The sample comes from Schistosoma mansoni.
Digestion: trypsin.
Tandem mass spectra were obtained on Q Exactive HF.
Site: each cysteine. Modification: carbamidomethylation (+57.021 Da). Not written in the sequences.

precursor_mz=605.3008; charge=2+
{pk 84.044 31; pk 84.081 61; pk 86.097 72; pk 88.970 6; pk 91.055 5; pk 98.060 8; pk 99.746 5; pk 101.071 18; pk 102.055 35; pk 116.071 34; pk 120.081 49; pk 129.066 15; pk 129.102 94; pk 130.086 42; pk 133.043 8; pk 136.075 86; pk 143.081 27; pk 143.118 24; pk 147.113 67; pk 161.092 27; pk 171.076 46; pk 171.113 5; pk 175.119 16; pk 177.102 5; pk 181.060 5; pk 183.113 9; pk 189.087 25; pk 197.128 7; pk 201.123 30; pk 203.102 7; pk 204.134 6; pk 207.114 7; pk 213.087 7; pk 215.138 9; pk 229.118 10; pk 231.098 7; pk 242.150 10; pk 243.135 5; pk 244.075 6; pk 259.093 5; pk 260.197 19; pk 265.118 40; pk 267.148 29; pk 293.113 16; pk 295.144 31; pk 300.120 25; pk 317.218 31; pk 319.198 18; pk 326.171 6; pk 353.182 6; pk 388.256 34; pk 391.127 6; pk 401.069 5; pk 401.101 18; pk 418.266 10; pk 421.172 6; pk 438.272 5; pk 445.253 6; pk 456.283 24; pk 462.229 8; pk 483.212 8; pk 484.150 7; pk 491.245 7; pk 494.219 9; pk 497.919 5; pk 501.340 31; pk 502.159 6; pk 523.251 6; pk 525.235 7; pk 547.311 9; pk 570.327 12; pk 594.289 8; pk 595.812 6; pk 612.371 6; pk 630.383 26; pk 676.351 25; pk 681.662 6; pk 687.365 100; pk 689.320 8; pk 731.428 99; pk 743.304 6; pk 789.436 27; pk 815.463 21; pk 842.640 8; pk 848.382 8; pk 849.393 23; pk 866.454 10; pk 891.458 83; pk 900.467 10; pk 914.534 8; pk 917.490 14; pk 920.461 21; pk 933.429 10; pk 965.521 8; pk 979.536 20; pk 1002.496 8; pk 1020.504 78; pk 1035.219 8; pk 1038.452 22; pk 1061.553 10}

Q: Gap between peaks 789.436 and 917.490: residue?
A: The two peaks differ by 128.054; this matches glutamine (Q), residue mass 128.059.

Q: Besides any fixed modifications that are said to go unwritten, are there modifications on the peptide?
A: No, nothing to report.

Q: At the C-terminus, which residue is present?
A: Lysine, K.

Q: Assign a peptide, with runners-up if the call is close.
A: YEQLEEVTAK (prob. 0.98)

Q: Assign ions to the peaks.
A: y(1)-H2O (129.102) | immonium Y (136.075) | immonium L/I (86.097) | y(1) (147.113) | immonium K-NH3 (84.081) | y(1)-NH3 (130.086) | a(2) (265.118) | immonium E (102.055) | immonium E-H2O (84.044) | y(2)-NH3 (201.123) | y(7) (789.436) | y(6) (676.351) | y(3) (319.198) | immonium Q (101.071) | b(2) (293.113) | y(8) (917.490) | y(8)-NH3 (900.467) | y(4) (418.266) | y(5) (547.311) | b(3) (421.172)
Probable second peptide in the scan: STECTELAGIK (2+), giving b(2) (189.087) | y(2) (260.197) | y(3) (317.218) | y(4) (388.256) | y(5) (501.340) | y(6) (630.383) | y(7) (731.428) | y(8) (891.458) | y(9) (1020.504)